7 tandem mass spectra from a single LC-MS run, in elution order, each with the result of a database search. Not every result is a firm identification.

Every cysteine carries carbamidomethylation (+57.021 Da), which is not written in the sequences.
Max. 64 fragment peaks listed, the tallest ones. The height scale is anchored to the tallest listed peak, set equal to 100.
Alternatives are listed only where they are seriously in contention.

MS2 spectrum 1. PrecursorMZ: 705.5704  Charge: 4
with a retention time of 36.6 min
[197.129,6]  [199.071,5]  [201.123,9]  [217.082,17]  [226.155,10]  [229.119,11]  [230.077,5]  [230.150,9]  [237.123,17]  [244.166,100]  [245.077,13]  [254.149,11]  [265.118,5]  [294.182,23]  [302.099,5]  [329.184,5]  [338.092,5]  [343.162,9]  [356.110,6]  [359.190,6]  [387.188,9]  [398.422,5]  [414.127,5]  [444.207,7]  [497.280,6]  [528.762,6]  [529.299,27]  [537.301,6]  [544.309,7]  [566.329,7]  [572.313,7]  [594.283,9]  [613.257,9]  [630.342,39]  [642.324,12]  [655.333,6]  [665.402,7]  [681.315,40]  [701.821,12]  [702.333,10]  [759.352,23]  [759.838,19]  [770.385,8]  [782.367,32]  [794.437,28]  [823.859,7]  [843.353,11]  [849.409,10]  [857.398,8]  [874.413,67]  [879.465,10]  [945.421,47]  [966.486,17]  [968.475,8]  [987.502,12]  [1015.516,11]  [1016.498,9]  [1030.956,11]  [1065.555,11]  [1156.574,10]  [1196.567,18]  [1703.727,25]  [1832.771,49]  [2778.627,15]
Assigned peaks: 201.123 is SL internal, 217.082 is ED-CO internal, 226.155 is y2-H2O, 229.119 is ID internal, 244.166 is y2, 245.077 is ED internal, 254.149 is b3-H2O, 302.099 is DEG internal, 329.184 is b4, 359.190 is y3, 387.188 is TGLD internal, 444.207 is b5, 529.299 is y5, 544.309 is a6, 572.313 is b6, 630.342 is y6, 701.821 is b13++, 823.859 is b15++, 843.353 is b16-H2O++, 857.398 is y8-NH3, 874.413 is y8, 987.502 is y9, 1015.516 is b10, 1030.956 is b19++, 1703.727 is b16, 1832.771 is b17
Sequence: ASLGDKKAEDEEEDEGEIDETGLDPK, 99%
Modifications: none | Calculated mass: 2818.2516 Da | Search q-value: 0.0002

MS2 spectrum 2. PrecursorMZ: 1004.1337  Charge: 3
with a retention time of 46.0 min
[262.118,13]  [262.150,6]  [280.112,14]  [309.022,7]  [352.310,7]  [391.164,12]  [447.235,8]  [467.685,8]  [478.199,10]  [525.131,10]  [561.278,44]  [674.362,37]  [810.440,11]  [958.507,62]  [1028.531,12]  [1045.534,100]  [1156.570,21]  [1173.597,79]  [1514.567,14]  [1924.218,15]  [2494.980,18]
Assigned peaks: 262.118 is b2, 262.150 is y2, 391.164 is b3, 447.235 is y4, 478.199 is b4, 561.278 is y5, 674.362 is y6, 958.507 is y9, 1028.531 is y10-NH3, 1045.534 is y10, 1156.570 is y11-NH3, 1173.597 is y11
Sequence: FNESINSSNNNNNSSTLQSGNLINNASR, 90%
Modifications: none | Calculated mass: 3009.3772 Da | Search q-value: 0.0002

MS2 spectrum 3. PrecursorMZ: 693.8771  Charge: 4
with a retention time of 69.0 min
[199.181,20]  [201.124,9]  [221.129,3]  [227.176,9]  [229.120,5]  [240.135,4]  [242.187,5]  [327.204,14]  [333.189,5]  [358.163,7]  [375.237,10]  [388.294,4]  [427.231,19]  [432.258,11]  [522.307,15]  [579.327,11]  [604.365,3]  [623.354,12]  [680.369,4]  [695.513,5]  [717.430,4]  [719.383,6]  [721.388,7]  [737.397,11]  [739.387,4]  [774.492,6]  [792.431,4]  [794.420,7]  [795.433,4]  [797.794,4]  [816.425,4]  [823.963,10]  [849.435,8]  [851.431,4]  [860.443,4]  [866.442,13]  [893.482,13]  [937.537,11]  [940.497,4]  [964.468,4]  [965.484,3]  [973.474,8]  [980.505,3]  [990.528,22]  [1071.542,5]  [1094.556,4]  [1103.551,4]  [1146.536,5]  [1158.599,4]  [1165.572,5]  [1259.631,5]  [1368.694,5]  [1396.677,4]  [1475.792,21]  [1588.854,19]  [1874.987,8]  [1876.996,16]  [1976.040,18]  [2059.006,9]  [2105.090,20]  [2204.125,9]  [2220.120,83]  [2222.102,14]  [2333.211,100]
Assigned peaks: 199.181 is LI-CO internal, 201.124 is ID-CO internal, 227.176 is LI internal, 229.120 is ID internal, 242.187 is LK internal, 327.204 is b3, 358.163 is IDE internal, 388.294 is y3, 604.365 is y5, 823.963 is y14++, 937.537 is y8, 1158.599 is y20-NH3++, 1876.996 is y16, 1976.040 is y17, 2105.090 is y18, 2220.120 is y19, 2333.211 is y20
Sequence: NVLIIDEVDDTRTTLHYAVSELKK, 90%
Modifications: none | Calculated mass: 2771.4705 Da | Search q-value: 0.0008

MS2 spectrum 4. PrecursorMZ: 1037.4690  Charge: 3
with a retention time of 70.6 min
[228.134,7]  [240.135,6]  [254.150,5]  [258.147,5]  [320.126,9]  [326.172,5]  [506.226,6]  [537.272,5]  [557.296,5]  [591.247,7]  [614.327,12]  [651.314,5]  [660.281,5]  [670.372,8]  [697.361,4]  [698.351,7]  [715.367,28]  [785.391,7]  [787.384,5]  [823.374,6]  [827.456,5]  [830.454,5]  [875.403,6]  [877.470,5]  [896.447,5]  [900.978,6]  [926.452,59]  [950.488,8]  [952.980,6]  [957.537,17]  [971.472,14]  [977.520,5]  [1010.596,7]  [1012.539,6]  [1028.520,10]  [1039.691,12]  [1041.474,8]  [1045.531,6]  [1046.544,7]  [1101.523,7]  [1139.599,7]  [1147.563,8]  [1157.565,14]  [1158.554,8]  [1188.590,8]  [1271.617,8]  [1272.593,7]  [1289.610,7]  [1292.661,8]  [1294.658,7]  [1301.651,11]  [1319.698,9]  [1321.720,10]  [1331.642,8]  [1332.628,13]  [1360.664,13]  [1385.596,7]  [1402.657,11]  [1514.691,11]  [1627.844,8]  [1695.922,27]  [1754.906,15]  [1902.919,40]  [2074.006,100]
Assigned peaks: 254.150 is b3-H2O, 670.372 is y6, 785.391 is y7, 971.472 is y8, 1157.565 is y9, 1331.642 is y11, 1402.657 is y12
Sequence: GLTSTSESEM[Oxidation]SHFNALASSWWDVNGPQR, 60%

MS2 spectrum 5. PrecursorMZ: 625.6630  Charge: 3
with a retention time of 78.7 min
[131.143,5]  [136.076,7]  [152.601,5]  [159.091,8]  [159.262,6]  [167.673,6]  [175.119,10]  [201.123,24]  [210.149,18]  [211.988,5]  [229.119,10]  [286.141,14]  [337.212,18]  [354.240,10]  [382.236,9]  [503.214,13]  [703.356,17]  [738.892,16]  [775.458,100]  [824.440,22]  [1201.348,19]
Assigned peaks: 159.091 is imm W, 175.119 is y1, 201.123 is a2, 229.119 is b2, 286.141 is b3, 775.458 is y6
Sequence: DLGIASELWDPSFIRR, 90%
Modifications: none | Calculated mass: 1873.9686 Da | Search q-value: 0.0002

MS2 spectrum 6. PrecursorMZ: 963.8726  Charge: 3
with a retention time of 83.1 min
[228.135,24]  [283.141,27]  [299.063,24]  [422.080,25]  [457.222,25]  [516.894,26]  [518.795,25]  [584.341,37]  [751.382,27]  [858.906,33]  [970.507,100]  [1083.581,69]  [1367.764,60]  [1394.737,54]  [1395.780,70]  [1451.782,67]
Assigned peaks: 228.135 is b2, 518.795 is b11-H2O++, 584.341 is b12++, 970.507 is y9, 1083.581 is y10, 1451.782 is y14
Sequence: QVIKSEGAGALLTGLGPTILGYSLQGAFK, 60%

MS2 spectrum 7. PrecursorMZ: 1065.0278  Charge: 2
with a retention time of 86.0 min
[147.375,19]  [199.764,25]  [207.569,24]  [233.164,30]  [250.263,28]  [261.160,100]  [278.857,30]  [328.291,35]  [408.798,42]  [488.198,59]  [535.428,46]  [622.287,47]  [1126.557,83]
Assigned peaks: 233.164 is a2, 261.160 is b2, 622.287 is y5, 1126.557 is y9
Sequence: IFICGPPAFVEYINEMTK, 60%

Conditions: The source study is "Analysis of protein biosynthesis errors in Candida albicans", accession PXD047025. Sample organism: Candida albicans. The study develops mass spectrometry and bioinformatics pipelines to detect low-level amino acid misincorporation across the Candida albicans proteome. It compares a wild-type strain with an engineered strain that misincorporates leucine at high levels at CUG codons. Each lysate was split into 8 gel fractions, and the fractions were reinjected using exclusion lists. Recorded for this sample: strain: T0; genotype: wild type; material: cells; medium: YPD; time: exponential phase (OD 1.0-1.5). Proteolysis: trypsin. Measurements were performed with Q Exactive as the instrument.